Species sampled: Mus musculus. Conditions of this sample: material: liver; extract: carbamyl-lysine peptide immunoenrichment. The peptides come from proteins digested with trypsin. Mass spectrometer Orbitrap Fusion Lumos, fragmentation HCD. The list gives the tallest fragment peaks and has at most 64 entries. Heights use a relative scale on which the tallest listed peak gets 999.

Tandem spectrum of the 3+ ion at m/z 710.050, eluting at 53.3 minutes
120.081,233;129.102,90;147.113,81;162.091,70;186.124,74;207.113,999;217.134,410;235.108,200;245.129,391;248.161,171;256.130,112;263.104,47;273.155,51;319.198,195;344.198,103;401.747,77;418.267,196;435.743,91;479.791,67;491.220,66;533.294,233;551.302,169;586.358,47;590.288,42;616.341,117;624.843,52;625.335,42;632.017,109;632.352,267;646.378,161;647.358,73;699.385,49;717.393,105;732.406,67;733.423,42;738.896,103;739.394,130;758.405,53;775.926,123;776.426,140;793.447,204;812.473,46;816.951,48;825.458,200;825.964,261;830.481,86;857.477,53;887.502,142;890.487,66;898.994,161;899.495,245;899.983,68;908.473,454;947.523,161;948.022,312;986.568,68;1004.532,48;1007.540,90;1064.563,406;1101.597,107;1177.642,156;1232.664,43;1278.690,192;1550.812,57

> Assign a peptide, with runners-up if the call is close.
SFPFVSK[Carbamidomethyl]TLGVDFIDVATK (90%)

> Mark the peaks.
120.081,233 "imm F";129.102,90 "y1-18";147.113,81 "y1";162.091,70 "?";186.124,74 "?";207.113,999 "a2";217.134,410 "internal-FP-28";235.108,200 "b2";245.129,391 "internal-FP";248.161,171 "y2";256.130,112 "?";263.104,47 "internal-DF";273.155,51 "internal-SK[Carbamidomethyl]";319.198,195 "y3";344.198,103 "internal-PFV";401.747,77 "?";418.267,196 "y4";435.743,91 "?";479.791,67 "?";491.220,66 "?";533.294,233 "y5";551.302,169 "?";586.358,47 "?";590.288,42 "?";616.341,117 "?";624.843,52 "?";625.335,42 "?";632.017,109 "y17^3";632.352,267 "?";646.378,161 "y6";647.358,73 "?";699.385,49 "?";717.393,105 "internal-PFVSK[Carbamidomethyl]T";732.406,67 "y13^2";733.423,42 "?";738.896,103 "?";739.394,130 "?";758.405,53 "?";775.926,123 "y14^2";776.426,140 "y7-17";793.447,204 "y7";812.473,46 "?";816.951,48 "y15-17^2";825.458,200 "y15^2";825.964,261 "y15^2 isotope";830.481,86 "?";857.477,53 "?";887.502,142 "?";890.487,66 "y16-17^2";898.994,161 "y16^2";899.495,245 "y16^2 isotope";899.983,68 "?";908.473,454 "y8";947.523,161 "y17^2";948.022,312 "y17^2 isotope";986.568,68 "?";1004.532,48 "?";1007.540,90 "y9";1064.563,406 "?";1101.597,107 "?";1177.642,156 "y11";1232.664,43 "?";1278.690,192 "y12";1550.812,57 "?"